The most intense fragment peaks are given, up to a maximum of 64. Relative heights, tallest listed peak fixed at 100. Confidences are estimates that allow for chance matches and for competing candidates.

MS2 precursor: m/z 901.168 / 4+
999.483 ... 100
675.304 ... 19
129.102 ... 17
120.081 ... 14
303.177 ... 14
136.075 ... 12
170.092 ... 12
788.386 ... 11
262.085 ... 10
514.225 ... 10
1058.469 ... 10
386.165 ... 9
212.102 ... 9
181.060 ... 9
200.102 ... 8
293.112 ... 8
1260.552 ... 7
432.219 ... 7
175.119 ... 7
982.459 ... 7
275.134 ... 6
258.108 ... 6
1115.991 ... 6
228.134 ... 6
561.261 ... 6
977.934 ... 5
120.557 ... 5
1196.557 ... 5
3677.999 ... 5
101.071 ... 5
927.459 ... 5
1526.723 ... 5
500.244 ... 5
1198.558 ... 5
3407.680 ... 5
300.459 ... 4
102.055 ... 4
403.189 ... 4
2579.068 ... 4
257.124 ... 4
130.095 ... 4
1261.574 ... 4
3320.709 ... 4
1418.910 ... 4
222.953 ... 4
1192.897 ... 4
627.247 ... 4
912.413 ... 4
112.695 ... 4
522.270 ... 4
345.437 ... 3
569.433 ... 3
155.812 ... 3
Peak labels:
175.119: y1
303.177: y2
432.219: y3
561.261: y4
675.304: y5
788.386: y6
999.483: y8
500.244: y8^2
1260.552: y10
258.108: b3
386.165: b4
514.225: b5
1261.574: b11
912.413: b16^2
1058.469: b18^2
982.459: y8-NH3
1196.557: y10-CH4SO
200.102: internal AQ
212.102: internal PN
228.134: internal LN
257.124: internal QQ
262.085: internal NM[+15.9949]
293.112: internal YE
101.071: imm(Q)
102.055: imm(E)
120.081: imm(F)
136.075: imm(Y)
Likeliest peptide: ADAQQNKFN[+0.9840]KDQQ[+0.9840]SAFYEILNM[+15.9949]PNLNEEQR, very weak, 20% / ADAQQN[+0.9840]KFNKDQQ[+0.9840]SAFYEILNM[+15.9949]PNLNEEQR, very weak, 20% / ADAQQNKFN[+0.9840]KDQ[+0.9840]QSAFYEILNM[+15.9949]PNLNEEQR, very weak, 20% / ADAQQN[+0.9840]KFNKDQ[+0.9840]QSAFYEILNM[+15.9949]PNLNEEQR, very weak, 15%

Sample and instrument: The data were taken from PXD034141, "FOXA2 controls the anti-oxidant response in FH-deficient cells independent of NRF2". The biological material was derived from Mus musculus. Sample conditions: strain: Fh1fl/fl cell line; material: cells; genotype: wild type (Fh1 floxed); time: 48 hours culture; extract: RIME immunoprecipitation, on-bead tryptic digest. The enzyme used for digestion was trypsin. The measurements used Q Exactive HF as the mass spectrometer and HCD for fragmentation.